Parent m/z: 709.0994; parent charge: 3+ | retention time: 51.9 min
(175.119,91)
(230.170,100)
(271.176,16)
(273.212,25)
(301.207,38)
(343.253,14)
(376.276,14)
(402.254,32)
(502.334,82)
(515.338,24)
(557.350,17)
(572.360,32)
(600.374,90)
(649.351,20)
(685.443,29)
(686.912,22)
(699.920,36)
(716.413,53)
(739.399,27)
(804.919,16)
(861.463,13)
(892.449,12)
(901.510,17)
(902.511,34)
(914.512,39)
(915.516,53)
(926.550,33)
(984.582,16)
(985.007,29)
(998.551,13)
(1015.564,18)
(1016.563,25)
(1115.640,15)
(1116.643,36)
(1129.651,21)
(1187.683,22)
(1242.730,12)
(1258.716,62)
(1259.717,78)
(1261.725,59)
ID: (+229.16)-LVDIK(+229.16)GDPIPNEK(+229.16)
Match probability: 90%
Modified residues: a TMT 6/10/11-plex tag on the N-terminus, a TMT 6/10/11-plex tag on K5 and a TMT 6/10/11-plex tag on K13; Error: +0.0 ppm; Share of listed intensity explained: 23%; Backbone bonds with an ion: 5 of 12; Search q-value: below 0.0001; Measured neutral mass: 2124.276 Da; Residues whose order the peaks leave open: V2-D3, I4-D7, P8-I9, P10-E12
Fragment assignments:
(175.119,91) = none
(230.170,100) = cleaved tag
(271.176,16) = none
(273.212,25) = none
(301.207,38) = none
(343.253,14) = b1
(376.276,14) = y1
(402.254,32) = none
(502.334,82) = none
(515.338,24) = none
(557.350,17) = b3
(572.360,32) = none
(600.374,90) = b7^2
(649.351,20) = none
(685.443,29) = none
(686.912,22) = none
(699.920,36) = none
(716.413,53) = y4
(739.399,27) = none
(804.919,16) = none
(861.463,13) = none
(892.449,12) = none
(901.510,17) = none
(902.511,34) = none
(914.512,39) = none
(915.516,53) = none
(926.550,33) = y6
(984.582,16) = none
(985.007,29) = none
(998.551,13) = none
(1015.564,18) = none
(1016.563,25) = none
(1115.640,15) = none
(1116.643,36) = none
(1129.651,21) = none
(1187.683,22) = none
(1242.730,12) = none
(1258.716,62) = none
(1259.717,78) = none
(1261.725,59) = none
Probable co-eluting peptide: (+229.16)-ATLGINDTLIR, 2+, precursor 708.42. Ions: y1 = 175.119 | b2 = 402.254 | y4 = 502.334 | b3 = 515.338 | b4 = 572.360 | b5 = 685.443 | y8 = 901.510 | b7 = 914.512 | b8 = 1015.564 | y10 = 1115.640

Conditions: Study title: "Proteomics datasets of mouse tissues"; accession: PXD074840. This one is from Mus musculus. Experimental condition: strain: C57BL/6N; sex: male and female mixed in TMT set. The proteins were cleaved with trypsin. MS instrument: Orbitrap Exploris 240 | fragmentation: HCD.